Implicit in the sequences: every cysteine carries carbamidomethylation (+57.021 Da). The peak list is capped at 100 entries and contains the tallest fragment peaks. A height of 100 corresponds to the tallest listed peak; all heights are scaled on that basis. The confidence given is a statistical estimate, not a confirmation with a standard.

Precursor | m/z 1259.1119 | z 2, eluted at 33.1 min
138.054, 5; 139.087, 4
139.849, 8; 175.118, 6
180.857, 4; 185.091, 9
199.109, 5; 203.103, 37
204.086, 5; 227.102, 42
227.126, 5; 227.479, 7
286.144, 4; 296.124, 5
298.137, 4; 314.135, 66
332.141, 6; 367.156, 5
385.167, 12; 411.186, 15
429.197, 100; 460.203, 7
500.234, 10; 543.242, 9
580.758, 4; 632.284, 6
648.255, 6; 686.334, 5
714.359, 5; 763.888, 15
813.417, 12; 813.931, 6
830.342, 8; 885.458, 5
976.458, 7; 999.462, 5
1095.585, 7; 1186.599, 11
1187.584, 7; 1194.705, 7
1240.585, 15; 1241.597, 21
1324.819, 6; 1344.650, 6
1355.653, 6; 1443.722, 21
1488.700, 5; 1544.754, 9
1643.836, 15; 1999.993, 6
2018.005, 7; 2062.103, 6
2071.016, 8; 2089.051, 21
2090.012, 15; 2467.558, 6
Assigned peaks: y(2) +SP at 203.103, y(3) +E at 332.141, y(4) +P at 429.197, y(5) +A at 500.234, b(5) at 460.203, b(7) +TA at 632.284, b(10) +SEK at 976.458, b(12) +PI at 1186.599, b(14) +SA at 1344.650, b(15) +V at 1443.722, b(16) +T at 1544.754, b(17) +V at 1643.836, b(21) at 2018.005, b(22) +A at 2089.051, y(2)-H2O at 185.091, y(3)-H2O at 314.135, y(4)-H2O at 411.186, b(6)-H2O at 543.242, b(9)-H2O at 830.342, b(16)-H2O 2+ at 763.888, b(17)-H2O 2+ at 813.417, b(21)-H2O at 1999.993, b(22)-H2O at 2071.016, int PE-CO at 199.109, int PE at 227.102, int APE at 298.137
Best candidate: VSDSATASEKPISAVTVTDASAPESP, 90%
PTMs: none | Molecular formula: C105H173N27O44 | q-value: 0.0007 | Taxon: Bos taurus | Precursor neutral mass: 2516.209 Da

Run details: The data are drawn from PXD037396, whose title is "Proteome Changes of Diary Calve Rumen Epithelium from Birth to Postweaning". Material from Bos taurus was analysed. Digest: trypsin. Fragmentation was carried out by HCD, with Q Exactive HF as the instrument.